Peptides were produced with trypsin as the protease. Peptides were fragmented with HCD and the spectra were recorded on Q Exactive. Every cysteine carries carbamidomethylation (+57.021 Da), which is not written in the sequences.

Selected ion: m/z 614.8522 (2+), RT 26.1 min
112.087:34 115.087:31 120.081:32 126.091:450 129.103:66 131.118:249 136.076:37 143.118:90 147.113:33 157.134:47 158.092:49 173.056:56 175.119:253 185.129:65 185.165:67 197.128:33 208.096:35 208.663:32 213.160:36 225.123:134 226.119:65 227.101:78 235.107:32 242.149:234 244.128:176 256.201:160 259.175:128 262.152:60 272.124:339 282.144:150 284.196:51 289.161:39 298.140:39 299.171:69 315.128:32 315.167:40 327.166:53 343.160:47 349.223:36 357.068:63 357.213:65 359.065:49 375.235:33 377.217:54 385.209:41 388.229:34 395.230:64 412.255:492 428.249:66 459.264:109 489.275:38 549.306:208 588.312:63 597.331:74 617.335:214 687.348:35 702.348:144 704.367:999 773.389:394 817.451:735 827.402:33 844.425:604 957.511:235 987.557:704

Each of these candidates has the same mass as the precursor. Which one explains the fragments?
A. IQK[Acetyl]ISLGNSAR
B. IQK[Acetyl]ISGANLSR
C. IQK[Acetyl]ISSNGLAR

B, IQK[Acetyl]ISGANLSR.

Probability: 90%
Fragment ions: imm(R-NH3) (112.087) | imm(K(ac)-NH3) (126.091) | imm(K(ac)) (143.118) | y1-NH3 (158.092) | y1 (175.119) | b2-NH3 (225.123) | b2 (242.149) | internal K[Acetyl]I-CO (256.201) | y2 (262.152) | internal K[Acetyl]I (284.196) | internal QK[Acetyl] (299.171) | internal NLS (315.167) | y3 (375.235) | b3-NH3 (395.230) | b3 (412.255) | internal K[Acetyl]ISG (428.249) | y4 (489.275) | y10-H2O++ (549.306) | y6 (617.335) | y7 (704.367) | y8 (817.451) | y9 (987.557)